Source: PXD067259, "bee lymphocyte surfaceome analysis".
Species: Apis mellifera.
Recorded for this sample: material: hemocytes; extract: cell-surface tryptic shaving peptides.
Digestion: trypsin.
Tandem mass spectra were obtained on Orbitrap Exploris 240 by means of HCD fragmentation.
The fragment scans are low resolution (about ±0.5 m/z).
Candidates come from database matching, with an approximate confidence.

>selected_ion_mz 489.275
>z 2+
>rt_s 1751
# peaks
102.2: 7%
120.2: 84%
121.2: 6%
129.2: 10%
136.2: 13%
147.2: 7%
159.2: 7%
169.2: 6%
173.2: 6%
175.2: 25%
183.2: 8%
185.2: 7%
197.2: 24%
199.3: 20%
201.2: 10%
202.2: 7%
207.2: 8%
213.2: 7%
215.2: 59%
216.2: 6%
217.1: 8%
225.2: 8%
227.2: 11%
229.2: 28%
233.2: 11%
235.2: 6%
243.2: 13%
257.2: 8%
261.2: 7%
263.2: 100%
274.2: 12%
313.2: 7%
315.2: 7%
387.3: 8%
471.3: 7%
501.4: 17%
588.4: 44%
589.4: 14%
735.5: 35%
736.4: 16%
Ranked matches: {"ELFSNIVR": "secure"}
PTMs: none
Formula: C44H72N12O13
Matched intensity: 50%
Ions assigned: a1 102.2 | immonium F 120.2 | y1 175.2 | a2 215.2 | b2-H2O 225.2 | b2 243.2 | y2-NH3 257.2 | y2 274.2 | y3 387.3 | y4 501.4 | y5 588.4 | y5 isotope 589.4 | y6 735.5 | y6 isotope 736.4